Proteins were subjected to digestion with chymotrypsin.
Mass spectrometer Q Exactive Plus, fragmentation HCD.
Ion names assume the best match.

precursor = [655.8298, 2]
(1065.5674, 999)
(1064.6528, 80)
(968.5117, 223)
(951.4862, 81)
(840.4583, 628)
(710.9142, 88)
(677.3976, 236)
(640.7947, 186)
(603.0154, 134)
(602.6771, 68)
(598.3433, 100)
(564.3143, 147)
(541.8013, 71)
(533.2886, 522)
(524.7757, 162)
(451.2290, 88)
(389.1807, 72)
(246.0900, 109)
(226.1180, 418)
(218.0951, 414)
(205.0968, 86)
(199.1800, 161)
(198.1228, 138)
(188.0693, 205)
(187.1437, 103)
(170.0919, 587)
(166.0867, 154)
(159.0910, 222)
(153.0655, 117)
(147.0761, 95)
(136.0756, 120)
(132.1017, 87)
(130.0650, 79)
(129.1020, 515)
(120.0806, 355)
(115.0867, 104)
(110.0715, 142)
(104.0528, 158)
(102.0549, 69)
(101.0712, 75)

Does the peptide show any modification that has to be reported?
None to report.

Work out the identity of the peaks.
166.0867: y1 | 451.2290: y3 | 564.3143: y4 | 677.3976: y5 | 840.4583: y6 | 968.5117: y7 | 1065.5674: y8 | 533.2886: y8^2 | 246.0900: b2 | 951.4862: y7-NH3 | 524.7757: y8-NH3^2 | 218.0951: a2 | 198.1228: internal PQ-CO | 226.1180: internal PQ | 389.1807: internal PQY | 101.0712: Q immonium | 102.0549: E immonium | 104.0528: M immonium | 120.0806: F immonium | 136.0756: Y immonium

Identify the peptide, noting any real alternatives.
NMPQYILREF, very strong